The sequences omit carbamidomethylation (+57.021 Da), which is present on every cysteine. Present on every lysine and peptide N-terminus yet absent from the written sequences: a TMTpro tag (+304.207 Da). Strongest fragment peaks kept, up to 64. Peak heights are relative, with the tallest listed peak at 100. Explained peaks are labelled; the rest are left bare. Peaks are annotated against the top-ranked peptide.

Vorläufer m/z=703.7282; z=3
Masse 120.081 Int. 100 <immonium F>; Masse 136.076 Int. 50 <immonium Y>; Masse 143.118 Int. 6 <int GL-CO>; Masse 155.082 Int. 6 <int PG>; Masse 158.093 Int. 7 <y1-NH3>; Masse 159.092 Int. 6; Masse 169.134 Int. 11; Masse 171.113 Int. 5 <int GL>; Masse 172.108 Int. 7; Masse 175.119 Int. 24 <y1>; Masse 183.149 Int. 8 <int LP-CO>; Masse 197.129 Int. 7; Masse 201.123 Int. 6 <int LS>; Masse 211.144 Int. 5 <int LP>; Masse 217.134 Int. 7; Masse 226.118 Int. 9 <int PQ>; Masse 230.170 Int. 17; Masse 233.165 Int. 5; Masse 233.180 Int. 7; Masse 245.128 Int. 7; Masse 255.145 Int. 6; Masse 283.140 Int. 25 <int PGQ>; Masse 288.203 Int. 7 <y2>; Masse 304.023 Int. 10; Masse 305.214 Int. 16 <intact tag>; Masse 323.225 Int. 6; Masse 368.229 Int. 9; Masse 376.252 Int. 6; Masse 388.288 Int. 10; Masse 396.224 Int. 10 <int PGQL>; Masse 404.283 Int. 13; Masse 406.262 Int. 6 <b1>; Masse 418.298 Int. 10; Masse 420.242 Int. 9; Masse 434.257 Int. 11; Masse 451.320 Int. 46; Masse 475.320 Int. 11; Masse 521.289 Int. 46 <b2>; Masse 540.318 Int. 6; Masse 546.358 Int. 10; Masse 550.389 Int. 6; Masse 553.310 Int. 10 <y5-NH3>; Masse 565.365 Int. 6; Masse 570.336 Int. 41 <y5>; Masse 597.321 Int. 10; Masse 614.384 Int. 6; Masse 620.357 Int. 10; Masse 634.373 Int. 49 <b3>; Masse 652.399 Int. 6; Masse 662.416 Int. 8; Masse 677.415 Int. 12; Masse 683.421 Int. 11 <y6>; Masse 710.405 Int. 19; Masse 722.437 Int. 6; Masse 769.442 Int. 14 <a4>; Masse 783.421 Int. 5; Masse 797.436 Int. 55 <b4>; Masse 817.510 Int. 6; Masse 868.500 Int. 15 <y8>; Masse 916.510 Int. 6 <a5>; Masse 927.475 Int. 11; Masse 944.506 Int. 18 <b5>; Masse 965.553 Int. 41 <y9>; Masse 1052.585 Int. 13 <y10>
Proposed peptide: TDLYFLSPGQLPQGLR
Match confidence: confident
Modified residues: only the fixed ones; Chemical formula: C91[13C]7H154N22[15N]2O27; Theoretical neutral mass: 2108.1591 Da; Error: +1.7 ppm; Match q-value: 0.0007

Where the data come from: Sample: Rattus norvegicus. Experimental condition: strain: Wistar (RjHan:WI), male; material: liver; fraction: 1. The digesting enzyme was trypsin. Instrument = Q Exactive HF; fragmentation = HCD.